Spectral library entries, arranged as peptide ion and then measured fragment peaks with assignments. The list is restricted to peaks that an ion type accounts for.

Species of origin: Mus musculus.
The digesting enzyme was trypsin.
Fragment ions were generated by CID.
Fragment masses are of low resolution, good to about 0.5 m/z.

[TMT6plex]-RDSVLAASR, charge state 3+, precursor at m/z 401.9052
175.12 [104] = y1
251.12 [490] = b2^2
294.74 [163] = b3^2
333.08 [129] = y3
395.90 [999] = precursor-18^3
404.16 [173] = y4
436.04 [119] = b6^2
471.79 [331] = b7^2
515.33 [338] = b8^2
517.08 [243] = y5
703.12 [223] = y7
Match confidence: firm

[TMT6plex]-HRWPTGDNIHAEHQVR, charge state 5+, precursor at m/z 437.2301
274.19 [211] = y2
330.70 [214] = y8^3
368.62 [407] = y9^3
370.23 [396] = y6^2
402.10 [999] = y3
406.96 [299] = y10^3
433.64 [250] = precursor-18^5
539.16 [183] = y4
540.32 [904] = b7^2
597.15 [984] = b8^2
653.83 [513] = b9^2
Match confidence: firm